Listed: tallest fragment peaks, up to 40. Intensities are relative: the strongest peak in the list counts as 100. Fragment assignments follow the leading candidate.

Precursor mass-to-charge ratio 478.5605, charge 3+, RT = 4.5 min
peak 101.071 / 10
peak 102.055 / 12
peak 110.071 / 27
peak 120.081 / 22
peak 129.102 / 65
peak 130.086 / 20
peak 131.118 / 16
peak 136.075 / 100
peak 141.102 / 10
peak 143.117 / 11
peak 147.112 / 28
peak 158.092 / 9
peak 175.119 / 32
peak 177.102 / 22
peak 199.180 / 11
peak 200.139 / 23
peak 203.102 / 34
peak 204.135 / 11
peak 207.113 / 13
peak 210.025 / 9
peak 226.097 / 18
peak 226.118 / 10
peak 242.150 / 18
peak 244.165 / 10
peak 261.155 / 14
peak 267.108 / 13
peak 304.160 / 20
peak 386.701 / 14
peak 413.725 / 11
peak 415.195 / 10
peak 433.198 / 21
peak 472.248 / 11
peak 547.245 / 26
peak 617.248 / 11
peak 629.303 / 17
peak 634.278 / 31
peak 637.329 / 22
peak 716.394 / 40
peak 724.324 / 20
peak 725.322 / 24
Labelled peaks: 175.12: y1 +R; 304.16: y2 +E; 433.20: y3 +E; 547.25: y4 +N; 634.28: y5 +S; 637.33: b6; 158.09: y1-NH3; 415.20: y3-H2O; 617.25: y5-NH3; 199.18: a2; 102.06: immonium E; 110.07: immonium H; 136.08: immonium Y
What it could be:
#1 IIHQ[Deamidated]SGYSNEER [0.90]
Mods: deamidation on Q4 | Elemental formula: C60H92N18O23 | Calculated mass: 1432.6583 Da | Precursor error: +1.0 ppm | Explained intensity: 39% | Source protein: Guanine nucleotide-binding protein alpha-2 subunit (gpaB, P16051) | Position in protein: 53-64 | Organism: Dictyostelium discoideum

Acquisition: Organisms in this study: Dictyostelium discoideum and Salmonella enterica subsp. enterica serovar Typhimurium str. 14028S. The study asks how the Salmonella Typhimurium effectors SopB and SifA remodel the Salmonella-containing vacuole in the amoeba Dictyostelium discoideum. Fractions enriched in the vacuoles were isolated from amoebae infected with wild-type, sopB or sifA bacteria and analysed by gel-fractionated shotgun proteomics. Sample details: fraction: gel slice 6. Enzyme: trypsin. Precursors were fragmented using HCD; instrument: Q Exactive.